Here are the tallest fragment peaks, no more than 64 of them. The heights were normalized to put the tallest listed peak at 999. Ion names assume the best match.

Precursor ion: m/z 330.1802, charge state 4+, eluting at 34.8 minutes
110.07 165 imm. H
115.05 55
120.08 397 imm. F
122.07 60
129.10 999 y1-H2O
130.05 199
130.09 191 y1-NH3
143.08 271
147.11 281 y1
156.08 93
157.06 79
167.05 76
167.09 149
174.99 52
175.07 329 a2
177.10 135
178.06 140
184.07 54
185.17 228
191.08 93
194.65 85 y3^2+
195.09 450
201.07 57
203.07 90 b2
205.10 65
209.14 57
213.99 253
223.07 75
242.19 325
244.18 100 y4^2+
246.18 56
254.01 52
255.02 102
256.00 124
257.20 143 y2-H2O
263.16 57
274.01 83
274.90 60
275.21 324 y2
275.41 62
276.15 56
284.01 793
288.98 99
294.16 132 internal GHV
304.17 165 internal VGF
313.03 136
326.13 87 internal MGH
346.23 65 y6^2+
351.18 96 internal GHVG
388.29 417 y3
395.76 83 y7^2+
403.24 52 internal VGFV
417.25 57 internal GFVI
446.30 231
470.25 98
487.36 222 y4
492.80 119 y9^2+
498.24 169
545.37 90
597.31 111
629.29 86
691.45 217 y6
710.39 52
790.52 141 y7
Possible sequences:
* DSMGHVGFVIKK | very high
Modified residues: none | Intensity explained: 47% | Bonds covered: 8 of 11 | Protein: Syntenin-2 (SDCBP2, Q9H190) | Residues: 198-209 | Organism: Homo sapiens

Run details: Source organism: Homo sapiens. Enzyme used for proteolysis: trypsin. Ions fragmented via HCD.